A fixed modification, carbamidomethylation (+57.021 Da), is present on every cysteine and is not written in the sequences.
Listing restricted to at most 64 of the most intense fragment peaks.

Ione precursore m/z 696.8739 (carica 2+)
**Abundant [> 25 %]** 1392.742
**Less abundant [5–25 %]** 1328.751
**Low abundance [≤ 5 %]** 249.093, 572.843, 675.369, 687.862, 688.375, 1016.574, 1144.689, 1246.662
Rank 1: TM(+15.99)KDILGDKVEK (0.90)
Mods: oxidation on M2
Mass error: +0.2 ppm
Bonds covered: 3 of 11
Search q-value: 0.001
Neutral mass: 1391.733 Da
Residues whose order the peaks leave open: T1-M2, D4-L6, G7-K12
Ion assignments: 249.093 is b2; 572.843 is y10^2; 675.369 is y6; 687.862 is precursor-H2O^2; 1016.574 is y9; 1392.742 is precursor

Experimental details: Sample organism: Diplonema papillatum. Recorded for this sample: strain: ATCC 50162; material: cells; medium: ocean salt medium with 1% horse serum and 0.04% yeast extract; time: late exponential phase. Enzyme used for proteolysis: trypsin. The instrument was LTQ Orbitrap Elite. Fragments with a clear isotope pattern were recalculated as singly charged ions.